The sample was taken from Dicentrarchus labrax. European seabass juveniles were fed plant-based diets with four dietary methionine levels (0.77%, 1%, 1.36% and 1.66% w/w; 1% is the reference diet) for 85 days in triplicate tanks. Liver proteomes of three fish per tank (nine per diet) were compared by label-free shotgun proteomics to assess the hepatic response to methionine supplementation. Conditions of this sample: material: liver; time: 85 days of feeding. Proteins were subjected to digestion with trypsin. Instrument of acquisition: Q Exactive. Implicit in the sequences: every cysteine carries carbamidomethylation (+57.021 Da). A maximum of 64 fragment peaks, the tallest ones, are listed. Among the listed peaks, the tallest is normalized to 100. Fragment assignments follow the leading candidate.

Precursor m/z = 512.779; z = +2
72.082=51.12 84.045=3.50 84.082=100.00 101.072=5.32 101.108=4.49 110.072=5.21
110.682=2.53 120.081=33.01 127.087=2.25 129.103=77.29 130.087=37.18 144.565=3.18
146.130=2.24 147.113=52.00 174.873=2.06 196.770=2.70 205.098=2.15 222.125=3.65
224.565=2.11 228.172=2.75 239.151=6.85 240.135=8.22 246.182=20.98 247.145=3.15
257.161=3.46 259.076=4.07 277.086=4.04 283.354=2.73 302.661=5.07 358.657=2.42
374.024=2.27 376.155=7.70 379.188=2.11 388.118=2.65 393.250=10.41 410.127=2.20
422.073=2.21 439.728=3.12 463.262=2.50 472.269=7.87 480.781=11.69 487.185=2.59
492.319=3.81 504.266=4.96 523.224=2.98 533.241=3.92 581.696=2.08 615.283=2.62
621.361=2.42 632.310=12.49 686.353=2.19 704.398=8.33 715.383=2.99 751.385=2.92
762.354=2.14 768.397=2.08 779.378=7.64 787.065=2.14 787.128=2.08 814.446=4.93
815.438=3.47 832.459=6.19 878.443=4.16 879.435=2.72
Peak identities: {"147.113": "y1 +K", "246.182": "y2 +V", "393.250": "y3 +F", "492.319": "y4 +V", "621.361": "y5 +E", "768.397": "y6 +M[+15.9949]", "257.161": "b2 +KQ", "533.241": "b4 +M[+15.9949]E", "632.310": "b5 +V", "779.378": "b6 +F", "878.443": "b7 +V", "439.728": "b7++", "129.103": "y1-H2O", "130.087": "y1-NH3", "228.172": "y2-H2O", "704.398": "y6-CH4SO", "832.459": "y7-CH4SO", "879.435": "y7-NH3", "239.151": "b2-H2O", "240.135": "b2-NH3", "615.283": "b5-NH3", "715.383": "b6-CH4SO", "762.354": "b6-NH3", "814.446": "b7-CH4SO", "101.108": "a1", "751.385": "a6", "480.781": "precursor-CH4SO++", "504.266": "precursor-NH3++", "247.145": "internal VF", "259.076": "internal M[+15.9949]E-H2O", "277.086": "internal M[+15.9949]E", "376.155": "internal M[+15.9949]EV", "523.224": "internal M[+15.9949]EVF", "72.082": "immonium V", "84.045": "immonium E-H2O", "84.082": "immonium K-NH3", "101.072": "immonium Q", "120.081": "immonium F"}
Best candidate: KQM[+15.9949]EVFVK
Conf.: secure, 99%
Modifications: oxidation on M3
Calculated monoisotopic mass: 1023.5423 Da
Backbone bonds with an ion: 6 of 7
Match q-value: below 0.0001
Order taken from the database: K1-Q2